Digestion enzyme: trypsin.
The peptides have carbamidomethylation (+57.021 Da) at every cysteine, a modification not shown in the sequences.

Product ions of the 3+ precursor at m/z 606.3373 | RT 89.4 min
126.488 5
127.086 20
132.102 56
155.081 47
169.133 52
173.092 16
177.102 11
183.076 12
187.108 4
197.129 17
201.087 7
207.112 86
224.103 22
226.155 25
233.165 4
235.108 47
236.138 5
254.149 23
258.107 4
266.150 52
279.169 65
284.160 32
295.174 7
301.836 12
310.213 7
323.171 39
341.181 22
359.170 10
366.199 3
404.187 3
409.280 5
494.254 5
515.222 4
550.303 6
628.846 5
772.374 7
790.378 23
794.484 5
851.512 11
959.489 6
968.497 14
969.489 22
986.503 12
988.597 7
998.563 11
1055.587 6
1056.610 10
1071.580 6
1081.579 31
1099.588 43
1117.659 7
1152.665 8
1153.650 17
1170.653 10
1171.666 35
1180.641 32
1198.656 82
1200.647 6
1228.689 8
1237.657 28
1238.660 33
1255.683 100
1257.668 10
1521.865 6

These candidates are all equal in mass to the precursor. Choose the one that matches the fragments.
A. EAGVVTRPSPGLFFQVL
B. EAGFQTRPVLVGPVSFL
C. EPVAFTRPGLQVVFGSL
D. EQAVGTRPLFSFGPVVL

(B)
Matched b and y ions per candidate: 3 for A, 11 for B, 1 for C and 4 for D.

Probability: 0.99
Matched peaks:
m/z 127.086: int GP-CO
m/z 132.102: y1
m/z 155.081: int GP
m/z 169.133: int PV-CO
m/z 173.092: a2
m/z 183.076: b2-H2O
m/z 187.108: int VS
m/z 197.129: int PV
m/z 201.087: b2
m/z 207.112: int SF-CO
m/z 235.108: int SF
m/z 254.149: int VGP
m/z 258.107: b3
m/z 266.150: int PVS-H2O
m/z 279.169: y2
m/z 284.160: int PVS
m/z 310.213: int PVL
m/z 341.181: int GPVS
m/z 366.199: y3
m/z 409.280: int PVLV
m/z 515.222: b5-H2O
m/z 550.303: b10++
m/z 772.374: b7-H2O
m/z 790.378: b7
m/z 968.497: b9-H2O
m/z 969.489: b9-NH3
m/z 986.503: b9
m/z 1081.579: b10-H2O
m/z 1099.588: b10
m/z 1170.653: a11
m/z 1180.641: b11-H2O
m/z 1198.656: b11
m/z 1237.657: b12-H2O
m/z 1238.660: b12-NH3
m/z 1255.683: b12